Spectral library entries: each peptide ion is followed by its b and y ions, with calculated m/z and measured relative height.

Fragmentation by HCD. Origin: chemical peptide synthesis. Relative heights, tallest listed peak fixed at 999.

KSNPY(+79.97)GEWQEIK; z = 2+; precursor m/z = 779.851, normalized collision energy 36
147.113 984 y(1)
216.134 254 b(2)
260.197 745 y(2)
330.177 508 b(3)
389.239 222 y(3)
517.298 301 y(4)
521.705 48 b(8)^2+
585.734 63 b(9)^2+
615.266 935 y(9)^2+
650.256 127 b(10)^2+
670.260 79 b(5)
703.377 492 y(5)
727.281 63 b(6)
832.420 79 y(6)
856.324 793 b(7)
889.441 412 y(7)
1042.403 412 b(8)
1132.471 190 y(8)
1170.462 270 b(9)
1229.524 999 y(9)
1299.504 286 b(10)
1343.567 143 y(10)
1430.599 222 y(11)

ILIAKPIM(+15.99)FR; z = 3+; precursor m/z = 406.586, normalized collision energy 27
175.119 20 y(1)
227.175 240 b(2)
322.187 10 y(2)
340.183 130 y(5)^2+
404.231 260 y(6)^2+
439.749 120 y(7)^2+
469.223 20 y(3)
496.292 310 y(8)^2+
552.834 230 y(9)^2+
582.307 30 y(4)
679.360 999 y(5)
807.455 90 y(6)
878.492 110 y(7)

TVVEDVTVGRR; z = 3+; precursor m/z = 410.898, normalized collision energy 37
175.119 799 y(1)
201.123 949 b(2)
244.159 40 y(4)^2+
294.682 170 y(5)^2+
344.217 999 y(6)^2+
388.242 130 y(3)
401.730 450 y(7)^2+
466.251 480 y(8)^2+
487.310 160 y(4)
515.786 919 y(9)^2+
544.261 30 b(5)
565.320 50 y(10)^2+
588.358 270 y(5)
687.426 80 y(6)
802.453 120 y(7)
931.496 60 y(8)

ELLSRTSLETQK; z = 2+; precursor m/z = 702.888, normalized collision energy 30
147.113 506 y(1)
243.134 267 b(2)
275.171 253 y(2)
376.219 605 y(3)
505.262 113 y(4)
515.282 28 b(9)^2+
525.283 70 y(9)^2+
565.806 98 b(10)^2+
581.825 225 y(10)^2+
599.351 28 b(5)
618.346 28 y(5)
638.367 295 y(11)^2+
700.399 28 b(6)
705.378 42 y(6)
787.431 155 b(7)
806.425 84 y(7)
900.515 352 b(8)
1029.557 999 b(9)
1049.559 155 y(9)
1130.605 591 b(10)
1162.643 141 y(10)
1258.664 535 b(11)